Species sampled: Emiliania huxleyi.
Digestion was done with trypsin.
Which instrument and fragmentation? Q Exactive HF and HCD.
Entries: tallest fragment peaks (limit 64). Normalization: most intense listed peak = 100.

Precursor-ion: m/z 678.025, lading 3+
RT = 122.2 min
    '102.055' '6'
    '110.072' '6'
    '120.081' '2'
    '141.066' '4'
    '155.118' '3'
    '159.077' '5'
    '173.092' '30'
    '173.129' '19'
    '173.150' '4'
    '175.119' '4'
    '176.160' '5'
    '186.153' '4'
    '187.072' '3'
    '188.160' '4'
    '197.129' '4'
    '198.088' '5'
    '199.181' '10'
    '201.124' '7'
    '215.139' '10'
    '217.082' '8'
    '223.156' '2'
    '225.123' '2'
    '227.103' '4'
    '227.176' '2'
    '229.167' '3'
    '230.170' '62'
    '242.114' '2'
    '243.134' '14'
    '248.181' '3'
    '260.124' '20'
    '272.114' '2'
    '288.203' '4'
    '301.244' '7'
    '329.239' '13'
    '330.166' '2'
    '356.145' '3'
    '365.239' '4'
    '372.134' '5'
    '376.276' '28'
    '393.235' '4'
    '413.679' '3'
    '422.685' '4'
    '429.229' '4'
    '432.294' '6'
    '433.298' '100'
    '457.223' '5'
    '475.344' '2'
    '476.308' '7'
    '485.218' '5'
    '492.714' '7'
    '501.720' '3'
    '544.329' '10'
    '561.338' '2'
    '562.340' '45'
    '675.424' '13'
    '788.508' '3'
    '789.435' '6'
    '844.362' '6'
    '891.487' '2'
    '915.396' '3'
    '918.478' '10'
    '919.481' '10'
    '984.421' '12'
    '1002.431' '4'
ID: M[Oxidation]SHISTGGGASLELLEGK[TMT6plex]
How sure: 98%
Other candidates: none
PTMs: oxidation on M1 and a TMT 6/10/11-plex tag on K18 | Chemical formula: C83[13C]4H147N22[15N]O30S | Theoretical neutral mass: 2031.0509 Da | Source protein: Phosphoglycerate kinase (PGK_2, R1B7H9) | Protein positions: 164-181 | Taxon: Emiliania huxleyi | Measured neutral mass: 2031.053 Da
Peak assignments:
376.276 y1
433.298 y2
562.340 y3
675.424 y4
788.508 y5
372.134 b3
485.218 b4
844.362 b9
422.685 b9^2
915.396 b10
1002.431 b11
501.720 b11^2
544.329 y3-H2O
413.679 b9-H2O^2
984.421 b11-H2O
492.714 b11-H2O^2
457.223 a4
141.066 int(TG-H2O)
159.077 int(TG)
173.129 int(IS-CO)
187.072 int(EG)
199.181 int(LL-CO)
201.124 int(IS)
215.139 int(LE-CO)
225.123 int(LE-H2O)
227.176 int(LL)
243.134 int(LE)
330.166 int(SLE)
102.055 immonium E
110.072 immonium H
230.170 cleaved tag